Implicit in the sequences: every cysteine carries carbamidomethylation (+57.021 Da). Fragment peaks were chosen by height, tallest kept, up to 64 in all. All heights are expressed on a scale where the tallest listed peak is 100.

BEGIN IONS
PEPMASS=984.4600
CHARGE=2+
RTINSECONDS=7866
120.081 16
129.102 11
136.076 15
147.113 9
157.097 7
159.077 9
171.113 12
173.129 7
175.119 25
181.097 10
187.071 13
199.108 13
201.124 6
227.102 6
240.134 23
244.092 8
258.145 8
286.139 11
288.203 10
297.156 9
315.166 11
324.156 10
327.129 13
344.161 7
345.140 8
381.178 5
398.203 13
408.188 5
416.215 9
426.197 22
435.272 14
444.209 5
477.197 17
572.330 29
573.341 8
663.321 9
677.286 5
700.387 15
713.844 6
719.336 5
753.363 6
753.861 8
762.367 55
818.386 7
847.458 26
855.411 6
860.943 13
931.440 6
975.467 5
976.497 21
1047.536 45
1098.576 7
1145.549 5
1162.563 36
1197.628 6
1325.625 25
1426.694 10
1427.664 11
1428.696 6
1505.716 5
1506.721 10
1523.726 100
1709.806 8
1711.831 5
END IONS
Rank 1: GTVGEPTYDAEFQHFLR isolated at M+1 [90%]
Modifications: none | Explained intensity: 79% | Neutral mass: 1966.905 Da (M+1 peak) | Residues whose order the peaks leave open: G1-T2
Marked peaks:
- y1 +R, 175.119
- y2 +L, 288.203
- y3 +F, 435.272
- y4 +H, 572.330
- y5 +Q, 700.387
- y6 +F, 847.458
- y7 +E, 976.497
- y8 +A, 1047.536
- y9 +D, 1162.563
- y10 +Y, 1325.625
- y10²⁺, 663.321
- y11²⁺ +T, 713.844
- y12 +P, 1523.726
- y12²⁺, 762.367
- y14 +GE, 1709.806
- b2 +GT, 159.077
- b3 +V, 258.145
- b4 +G, 315.166
- b5 +E, 444.209
- y12-H2O, 1505.716
- y12-H2O²⁺, 753.363
- y12-NH3²⁺, 753.861
- b3-H2O, 240.134
- b4-H2O, 297.156
- b5-H2O, 426.197
- a5, 416.215
- internal-VG-CO, 129.102
- internal-VG, 157.097
- internal-PT-CO, 171.113
- internal-TV-CO, 173.129
- internal-PT-H2O, 181.097
- internal-GE, 187.071
- internal-PT, 199.108
- internal-TV, 201.124
- internal-EP, 227.102
- internal-VGE, 286.139
- internal-PTYD, 477.197
- imm. F, 120.081
- imm. Y, 136.076
- y12-H2O M+1, 1506.721

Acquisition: The specimen is from Homo sapiens. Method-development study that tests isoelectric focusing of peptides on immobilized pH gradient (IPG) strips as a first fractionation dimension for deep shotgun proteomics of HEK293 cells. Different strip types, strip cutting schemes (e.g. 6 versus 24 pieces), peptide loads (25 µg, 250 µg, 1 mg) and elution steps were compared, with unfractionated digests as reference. Experimental condition: run type: fraction series; strain: HEK293; material: cells; dose: 250 µg peptide; fraction: 03. Enzyme used for proteolysis: trypsin. Which fragmentation method? HCD.